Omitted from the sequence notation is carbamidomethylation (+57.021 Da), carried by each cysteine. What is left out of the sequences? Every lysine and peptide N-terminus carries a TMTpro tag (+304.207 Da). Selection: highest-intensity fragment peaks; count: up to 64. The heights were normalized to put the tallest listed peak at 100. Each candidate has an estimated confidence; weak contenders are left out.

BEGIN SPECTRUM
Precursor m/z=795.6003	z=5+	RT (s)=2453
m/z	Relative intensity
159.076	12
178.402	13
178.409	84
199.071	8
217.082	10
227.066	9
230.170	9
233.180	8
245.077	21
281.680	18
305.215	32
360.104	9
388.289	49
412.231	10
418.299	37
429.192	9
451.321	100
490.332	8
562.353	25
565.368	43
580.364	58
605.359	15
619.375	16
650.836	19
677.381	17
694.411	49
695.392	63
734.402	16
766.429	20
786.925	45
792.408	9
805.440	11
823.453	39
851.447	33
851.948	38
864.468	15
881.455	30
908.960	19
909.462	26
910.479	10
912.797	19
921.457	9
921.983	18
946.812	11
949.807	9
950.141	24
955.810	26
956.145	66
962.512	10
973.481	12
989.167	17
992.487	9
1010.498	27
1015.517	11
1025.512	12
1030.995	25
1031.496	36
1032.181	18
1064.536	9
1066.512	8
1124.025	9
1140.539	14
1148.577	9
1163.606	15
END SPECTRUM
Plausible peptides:
#1 LFEESDDKEDEDADGKEVEDADEK | almost certain
Molecular formula: C144[13C]28H269N31[15N]8O66
Error: +1.4 ppm
Intensity explained: 76%
Source protein: 17S U2 SnRNP complex component HTATSF1 (HTATSF1, O43719)
Location: 672-695
Species: Homo sapiens
Precursor neutral mass: 3972.965 Da
Identified fragments:
199.07 ES-H2O internal
217.08 ES internal
227.07 ED-H2O internal
245.08 ED internal
281.68 y2-H2O(2+)
305.22 intact tag
360.10 DED internal
418.30 b1
451.32 y1
490.33 GK internal
562.35 y2-H2O
565.37 b2
580.36 y2
605.36 DGK internal
619.38 GKE internal
677.38 y3-H2O
694.41 b3
695.39 y3
734.40 DGKE internal
766.43 y4
786.93 b8(2+)
792.41 DDKE internal
805.44 b4-H2O
823.45 b4
851.45 b9(2+)
851.95 b9(2+) iso1
864.47 y10(2+)
881.46 y5
908.96 b10(2+)
909.46 b10(2+) iso1
910.48 b5
912.80 b16(3+)
921.98 y11(2+)
955.81 b17(3+)
956.15 b17(3+) iso1
973.48 b11(2+)
992.49 y6-H2O
1010.50 y6
1025.51 b6
1031.00 b12(2+)
1031.50 b12(2+) iso1
1066.51 b13(2+)
1124.03 b14(2+)
1140.54 b7

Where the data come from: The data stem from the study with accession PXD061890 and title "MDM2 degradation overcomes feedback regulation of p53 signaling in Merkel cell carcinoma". The sample originates from Homo sapiens. The protease used was trypsin. Instrument: Orbitrap Fusion Lumos (fragmentation by HCD).